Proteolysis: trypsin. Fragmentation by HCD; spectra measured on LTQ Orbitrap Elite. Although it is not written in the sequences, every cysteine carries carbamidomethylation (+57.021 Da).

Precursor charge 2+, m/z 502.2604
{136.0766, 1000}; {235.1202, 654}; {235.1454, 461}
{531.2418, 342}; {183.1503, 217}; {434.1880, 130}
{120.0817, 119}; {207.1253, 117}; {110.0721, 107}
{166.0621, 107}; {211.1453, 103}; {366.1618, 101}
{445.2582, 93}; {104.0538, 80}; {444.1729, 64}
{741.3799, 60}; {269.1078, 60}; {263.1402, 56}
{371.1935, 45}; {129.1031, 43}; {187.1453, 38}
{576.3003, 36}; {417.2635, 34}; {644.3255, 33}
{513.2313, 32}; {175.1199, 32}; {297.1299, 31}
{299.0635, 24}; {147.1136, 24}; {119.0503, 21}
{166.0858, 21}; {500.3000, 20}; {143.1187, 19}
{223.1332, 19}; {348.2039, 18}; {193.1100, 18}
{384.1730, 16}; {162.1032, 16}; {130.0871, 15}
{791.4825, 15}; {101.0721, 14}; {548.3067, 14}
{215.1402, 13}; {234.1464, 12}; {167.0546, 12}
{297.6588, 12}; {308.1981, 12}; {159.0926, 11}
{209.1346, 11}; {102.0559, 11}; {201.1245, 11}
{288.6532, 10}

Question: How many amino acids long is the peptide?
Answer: Number of residues: 8.

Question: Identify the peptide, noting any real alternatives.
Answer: VYPLPHMF
Confidence in the match: confident, 99%

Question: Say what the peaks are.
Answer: 104.0538 (immonium M), 110.0721 (immonium H), 120.0817 (immonium F), 136.0766 (immonium Y), 166.0858 (y1+), 183.1503 (int. PL-CO), 207.1253 (int. PH-CO), 211.1453 (int. PL), 235.1202 (int. PH), 235.1454 (a2+), 263.1402 (b2+), 269.1078 (int. HM), 297.1299 (y2+), 308.1981 (int. PLP), 348.2039 (int. LPH), 366.1618 (int. PHM), 371.1935 (y6++), 434.1880 (y3+), 445.2582 (int. PLPH), 513.2313 (y4-H2O+), 531.2418 (y4+), 576.3003 (int. PLPHM), 644.3255 (y5+), 741.3799 (y6+)

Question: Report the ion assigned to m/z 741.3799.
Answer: m/z 741.3799 corresponds to y6+, i.e. the last 6 residues (PLPHMF), charge 1+.